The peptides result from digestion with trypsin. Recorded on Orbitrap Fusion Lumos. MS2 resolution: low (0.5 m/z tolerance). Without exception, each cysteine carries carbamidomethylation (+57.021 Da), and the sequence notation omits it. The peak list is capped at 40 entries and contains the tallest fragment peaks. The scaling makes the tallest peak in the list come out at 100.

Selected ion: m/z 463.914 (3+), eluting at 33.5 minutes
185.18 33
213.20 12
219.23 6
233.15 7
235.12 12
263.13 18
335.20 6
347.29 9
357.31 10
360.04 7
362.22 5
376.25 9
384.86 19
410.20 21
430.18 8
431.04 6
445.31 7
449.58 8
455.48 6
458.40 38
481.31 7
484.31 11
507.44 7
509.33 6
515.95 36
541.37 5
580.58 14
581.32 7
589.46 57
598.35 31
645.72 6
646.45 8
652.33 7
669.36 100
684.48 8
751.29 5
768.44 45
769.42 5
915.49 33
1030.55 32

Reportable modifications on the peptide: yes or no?
No modifications to list.

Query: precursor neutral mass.
From (m/z − 1.00728) × 3 we get 1388.720 Da.

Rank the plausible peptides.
{"VLFDFVANHTAR": "99%"}

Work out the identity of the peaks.
ion	m/z
y_3	347.29
y_4	484.31
y_5	598.35
y_6	669.36
y_6^2+	335.20
y_7	768.44
y_7^2+	384.86
y_8	915.49
y_8^2+	458.40
y_9	1030.55
y_9^2+	515.95
y_10^2+	589.46
b_2	213.20
y_5-17	581.32
y_6-17	652.33
y_10-18^2+	580.58
a_2	185.18
y_8-18^2+ or y_8-17^2+	449.58
y_7 isotope	769.42

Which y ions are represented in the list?
y3, y4, y5, y6, y7, y8, y9 and y10.

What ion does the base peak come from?
The ion observed at m/z 669.36 is y_6. It represents the last 6 residues (ANHTAR), charge 1+.